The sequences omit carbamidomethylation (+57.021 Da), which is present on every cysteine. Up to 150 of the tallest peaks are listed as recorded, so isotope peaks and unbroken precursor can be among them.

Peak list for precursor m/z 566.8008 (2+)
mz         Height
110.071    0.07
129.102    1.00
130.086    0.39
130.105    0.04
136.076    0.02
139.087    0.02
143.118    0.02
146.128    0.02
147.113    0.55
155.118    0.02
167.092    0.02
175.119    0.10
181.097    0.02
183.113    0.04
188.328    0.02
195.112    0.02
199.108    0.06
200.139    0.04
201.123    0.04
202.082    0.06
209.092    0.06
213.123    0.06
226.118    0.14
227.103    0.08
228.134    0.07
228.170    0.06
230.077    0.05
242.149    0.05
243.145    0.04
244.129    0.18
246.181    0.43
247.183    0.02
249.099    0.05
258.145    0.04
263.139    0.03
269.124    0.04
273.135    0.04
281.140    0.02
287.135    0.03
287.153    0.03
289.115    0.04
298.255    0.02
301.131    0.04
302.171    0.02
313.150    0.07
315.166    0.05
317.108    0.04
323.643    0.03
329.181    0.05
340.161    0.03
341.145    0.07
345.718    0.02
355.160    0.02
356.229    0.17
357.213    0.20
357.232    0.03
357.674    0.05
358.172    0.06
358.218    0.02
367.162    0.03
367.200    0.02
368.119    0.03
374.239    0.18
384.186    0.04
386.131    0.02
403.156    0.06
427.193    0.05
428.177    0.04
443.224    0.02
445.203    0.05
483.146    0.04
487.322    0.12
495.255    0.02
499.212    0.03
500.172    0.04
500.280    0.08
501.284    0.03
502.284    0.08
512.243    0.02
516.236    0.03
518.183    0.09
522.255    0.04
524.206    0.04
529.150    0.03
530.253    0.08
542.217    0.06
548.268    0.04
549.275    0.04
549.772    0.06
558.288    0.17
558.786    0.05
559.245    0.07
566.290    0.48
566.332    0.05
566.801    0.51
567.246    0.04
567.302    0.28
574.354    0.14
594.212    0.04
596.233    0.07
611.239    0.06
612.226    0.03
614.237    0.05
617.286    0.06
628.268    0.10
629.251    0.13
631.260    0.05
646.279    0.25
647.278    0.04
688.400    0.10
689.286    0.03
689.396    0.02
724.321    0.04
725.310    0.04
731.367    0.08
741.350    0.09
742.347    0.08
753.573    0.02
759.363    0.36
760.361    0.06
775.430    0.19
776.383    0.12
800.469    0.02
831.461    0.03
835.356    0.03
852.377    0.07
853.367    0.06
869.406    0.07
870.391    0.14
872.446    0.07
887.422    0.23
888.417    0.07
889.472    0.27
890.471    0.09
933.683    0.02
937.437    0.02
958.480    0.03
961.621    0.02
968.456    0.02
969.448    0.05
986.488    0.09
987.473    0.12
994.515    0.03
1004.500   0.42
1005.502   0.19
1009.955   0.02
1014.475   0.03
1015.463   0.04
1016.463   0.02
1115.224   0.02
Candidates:
1. KDNSNSLQVK, 0.99
Chemical formula: C46H81N15O18; Mass error: -1.2 ppm; Explained intensity: 70%; Source protein: RAS guanyl-releasing protein 2 (RASGRP2, Q7LDG7); Position in protein: 65-74; Protein's organism: Homo sapiens; Order not fixed by the main ion series: none
Peak annotations: 129.102 [y1-H2O]; 130.086 [y1-NH3]; 130.105 [y1-H2O M+1]; 147.113 [y1]; 183.113 [internal-SL-H2O]; 200.139 [internal-QV-CO]; 201.123 [internal-SL]; 202.082 [internal-NS]; 226.118 [b2-H2O]; 227.103 [b2-NH3]; 228.134 [internal-QV]; 228.170 [y2-H2O]; 230.077 [internal-DN]; 242.149 [internal-LQ]; 244.129 [b2]; 246.181 [y2]; 247.183 [y2 M+1]; 289.115 [internal-SNS]; 315.166 [internal-NSL]; 317.108 [internal-DNS]; 323.643 [b6 2+]; 329.181 [internal-SLQ]; 340.161 [b3-H2O]; 341.145 [b3-NH3]; 356.229 [y3-H2O]; 357.213 [y3-NH3]; 357.232 [y3-H2O M+1]; 358.172 [b3]; 374.239 [y3]; 403.156 [internal-NSNS]; 427.193 [b4-H2O]; 428.177 [b4-NH3]; 443.224 [internal-NSLQ]; 445.203 [b4]; 487.322 [y4]; 542.217 [b5-NH3]; 558.288 [p-NH3 2+]; 558.786 [p-NH3 2+ M+1]; 559.245 [b5]; 566.801 [p 2+]; 567.302 [p 2+ M+1]; 574.354 [y5]; 628.268 [b6-H2O]; 629.251 [b6-NH3]; 646.279 [b6]; 647.278 [b6 M+1]; 688.400 [y6]; 731.367 [a7]; 741.350 [b7-H2O]; 742.347 [b7-H2O M+1]; 759.363 [b7]; 760.361 [b7 M+1]; 775.430 [y7]; 869.406 [b8-H2O]; 870.391 [b8-NH3]; 872.446 [y8-NH3]; 887.422 [b8]; 889.472 [y8]; 890.471 [y8 M+1]; 986.488 [b9]; 987.473 [y9-NH3]; 1004.500 [y9]; 1005.502 [y9 M+1]

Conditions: Material from Homo sapiens was analysed. Experimental condition: clinical group: histologically normal; time: adult; material: B cells; extract: SDS-PAGE gel protein fractionation; method: gel fractionation, LTQ Orbitrap Elite; fraction: 11. The digesting enzyme was trypsin. Precursor fragmentation: HCD.